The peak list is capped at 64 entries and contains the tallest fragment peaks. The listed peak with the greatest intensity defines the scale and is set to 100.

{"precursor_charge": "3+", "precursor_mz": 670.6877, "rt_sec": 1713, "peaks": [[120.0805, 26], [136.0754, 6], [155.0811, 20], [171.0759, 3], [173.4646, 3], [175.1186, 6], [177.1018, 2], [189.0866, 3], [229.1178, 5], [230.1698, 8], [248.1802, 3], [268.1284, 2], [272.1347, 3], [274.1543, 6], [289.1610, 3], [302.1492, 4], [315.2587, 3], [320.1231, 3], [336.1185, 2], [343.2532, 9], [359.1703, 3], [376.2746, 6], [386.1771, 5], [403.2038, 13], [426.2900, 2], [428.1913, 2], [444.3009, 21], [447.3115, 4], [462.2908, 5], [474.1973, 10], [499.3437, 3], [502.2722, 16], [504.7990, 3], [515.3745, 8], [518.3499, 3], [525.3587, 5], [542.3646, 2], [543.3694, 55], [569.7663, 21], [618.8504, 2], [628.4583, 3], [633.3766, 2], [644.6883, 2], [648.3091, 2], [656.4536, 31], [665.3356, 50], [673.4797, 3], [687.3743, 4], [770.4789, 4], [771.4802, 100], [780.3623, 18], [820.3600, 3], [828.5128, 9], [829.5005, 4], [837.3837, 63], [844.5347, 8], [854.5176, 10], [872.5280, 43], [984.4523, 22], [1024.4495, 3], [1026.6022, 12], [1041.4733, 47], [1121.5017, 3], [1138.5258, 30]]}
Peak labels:
mz,ion
175.1186,y(1)
289.1610,y(2)
403.2038,y(3)
502.2722,y(4)
665.3356,y(5)
780.3623,y(6)
837.3837,y(7)
984.4523,y(8)
1041.4733,y(9)
1138.5258,y(10)
569.7663,y(10)(2+)
343.2532,b(1)
444.3009,b(2)
543.3694,b(3)
656.4536,b(4)
771.4802,b(5)
872.5280,b(6)
1026.6022,b(8)
272.1347,y(2)-17
386.1771,y(3)-17
648.3091,y(5)-17
820.3600,y(7)-17
1024.4495,y(9)-17
1121.5017,y(10)-17
426.2900,b(2)-18
525.3587,b(3)-18
854.5176,b(6)-18
315.2587,a(1)
515.3745,a(3)
628.4583,a(4)
844.5347,a(6)
155.0811,int. PG
229.1178,int. ID
302.1492,int. PGF
320.1231,int. FGD
336.1185,int. GDY
359.1703,int. PGFG
474.1973,int. PGFGD
120.0805,imm(F)
136.0754,imm(Y)
230.1698,cleaved tag
Best candidate: [TMT6plex]-LTVIDTPGFGDYVNNR (0.99)
Molecular formula: C87[13C]4H141N22[15N]O28
Monoisotopic mass: 2009.0421 Da
Precursor mass error: -0.4 ppm
Share of listed intensity explained: 90%
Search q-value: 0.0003
From protein: Putative GTP binding protein (CTHT_0061230, G0SF92)
Taxon: Chaetomium thermophilum
Precursor neutral mass: 2009.041 Da
Stretches of unproven order: none

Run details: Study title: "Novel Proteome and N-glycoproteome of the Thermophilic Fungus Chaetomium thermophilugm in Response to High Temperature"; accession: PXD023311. The sample analysed here came from Thermochaetoides thermophila. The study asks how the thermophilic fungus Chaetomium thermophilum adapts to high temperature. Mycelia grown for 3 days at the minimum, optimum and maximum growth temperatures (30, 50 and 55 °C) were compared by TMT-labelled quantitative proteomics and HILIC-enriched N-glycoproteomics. The sample: strain: CGMCC 3.17990; material: mycelium; medium: CCM medium; time: 3 days growth; temperature: 30, 50 and 55 °C mixed in one TMT set; fraction: 8. Digested with trypsin. Spectra from Q Exactive Plus, fragmentation method HCD.